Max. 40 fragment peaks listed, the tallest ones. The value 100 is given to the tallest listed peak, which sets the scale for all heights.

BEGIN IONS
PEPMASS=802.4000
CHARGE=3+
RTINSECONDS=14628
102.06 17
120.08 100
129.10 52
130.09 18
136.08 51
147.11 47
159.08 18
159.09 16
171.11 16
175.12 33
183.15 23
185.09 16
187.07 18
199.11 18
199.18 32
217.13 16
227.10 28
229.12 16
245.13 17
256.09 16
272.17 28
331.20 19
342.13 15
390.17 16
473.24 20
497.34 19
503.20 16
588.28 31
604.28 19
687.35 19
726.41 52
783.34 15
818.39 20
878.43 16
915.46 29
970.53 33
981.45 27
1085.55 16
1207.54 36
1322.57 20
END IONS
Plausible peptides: {"KVVAVNDPFIDPEYMVYMFK": "99%"}
Modifications: none
Species: Homo sapiens
Measured neutral mass: 2404.178 Da
Annotation: immonium E (102.06), immonium F (120.08), y1-H2O (129.10), y1-NH3 (130.09), immonium Y (136.08), y1 (147.11), VA internal (171.11), PE-CO internal (199.11), PF-CO internal (217.13), PE internal (227.10), ID internal (229.12), PF internal (245.13), DPE internal (342.13), PEY internal (390.17), DPFI internal (473.24), b5 (497.34), y4 (588.28), y9(2+) (604.28), y5 (687.35), b7 (726.41), PEYMVY internal (783.34), y6 (818.39), b9 (970.53), y7 (981.45), y9 (1207.54), y10 (1322.57)

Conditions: The sample material stems from Homo sapiens. The sample: material: ejaculated spermatozoa. Fragmentation = HCD.